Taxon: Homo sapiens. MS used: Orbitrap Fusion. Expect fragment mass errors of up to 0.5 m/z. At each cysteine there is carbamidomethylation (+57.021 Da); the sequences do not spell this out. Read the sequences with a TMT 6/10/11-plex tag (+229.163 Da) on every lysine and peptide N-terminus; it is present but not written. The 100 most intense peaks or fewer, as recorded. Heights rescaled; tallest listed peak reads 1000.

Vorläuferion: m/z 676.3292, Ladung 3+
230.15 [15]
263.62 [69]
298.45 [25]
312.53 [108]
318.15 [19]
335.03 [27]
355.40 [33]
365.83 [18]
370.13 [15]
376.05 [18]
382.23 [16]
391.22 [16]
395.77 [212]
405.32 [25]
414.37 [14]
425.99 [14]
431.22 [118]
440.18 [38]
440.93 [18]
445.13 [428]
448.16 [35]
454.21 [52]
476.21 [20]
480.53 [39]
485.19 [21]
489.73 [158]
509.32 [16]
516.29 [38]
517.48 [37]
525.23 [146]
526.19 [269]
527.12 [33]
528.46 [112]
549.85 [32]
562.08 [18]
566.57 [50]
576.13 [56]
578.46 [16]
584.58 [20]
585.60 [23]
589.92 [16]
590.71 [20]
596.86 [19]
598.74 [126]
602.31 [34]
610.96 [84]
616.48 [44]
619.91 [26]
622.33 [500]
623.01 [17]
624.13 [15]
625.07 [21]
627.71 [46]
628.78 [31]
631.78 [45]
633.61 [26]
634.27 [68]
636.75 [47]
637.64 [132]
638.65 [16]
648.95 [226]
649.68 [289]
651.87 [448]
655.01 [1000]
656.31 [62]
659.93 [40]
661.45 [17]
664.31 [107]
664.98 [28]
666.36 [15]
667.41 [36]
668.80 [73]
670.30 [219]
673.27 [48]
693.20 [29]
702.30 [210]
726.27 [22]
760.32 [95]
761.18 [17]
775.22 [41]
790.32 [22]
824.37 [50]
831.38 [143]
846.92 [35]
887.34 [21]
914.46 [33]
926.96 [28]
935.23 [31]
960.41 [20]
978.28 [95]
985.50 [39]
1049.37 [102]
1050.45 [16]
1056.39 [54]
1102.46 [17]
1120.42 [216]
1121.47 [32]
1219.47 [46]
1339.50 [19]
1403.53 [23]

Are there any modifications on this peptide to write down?
Yes. Present: phosphorylation on S3 and oxidation on M9.

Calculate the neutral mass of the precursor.
Evaluating 3 × (m/z − 1.00728) gives 2025.966 Da.

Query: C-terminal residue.
Arginine, i.e. R.

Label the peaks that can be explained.
335.03,y2 +CR
448.16,y3 +L
576.13,y4 +Q
673.27,y5 +P
760.32,y6 +S
831.38,y7 +A
1120.42,y10 +AAM[Oxidation]
1219.47,y11 +V
1403.53,y13 +PS
702.30,y13^2
454.21,b6^2
598.74,b9^2 +AAM[Oxidation]
634.27,b10^2 +A
726.27,b12^2 +SP
846.92,b14^2 +QL
926.96,b15^2 +C
431.22,y3-NH3
655.01,y5-H2O
656.31,y5-NH3
440.18,b2-NH3
526.19,b3-H3PO4
263.62,b3-H3PO4^2
395.77,b5-H2O^2
405.32,b6-H3PO4^2
445.13,b6-H2O^2
476.21,b8-H3PO4^2
549.85,b9-H3PO4^2
312.53,b3^2 or b4-H3PO4^2
489.73,y8^2 or b7^2
525.23,y9^2 or b8^2
978.28,y8 or b7
1049.37,y9 or b8
670.30,precursor-H2O^3
527.12,b3-H3PO4 isotope
761.18,y6 isotope
1121.47,y10 isotope

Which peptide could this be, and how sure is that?
ARS[Phospho]PSVAAM[Oxidation]ASPQLCR
Probability correct: 98%
Next best: none close

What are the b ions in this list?
b6, b9, b10, b12, b14 and b15.

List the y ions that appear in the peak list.
y2, y3, y4, y5, y6, y7, y10, y11 and y13.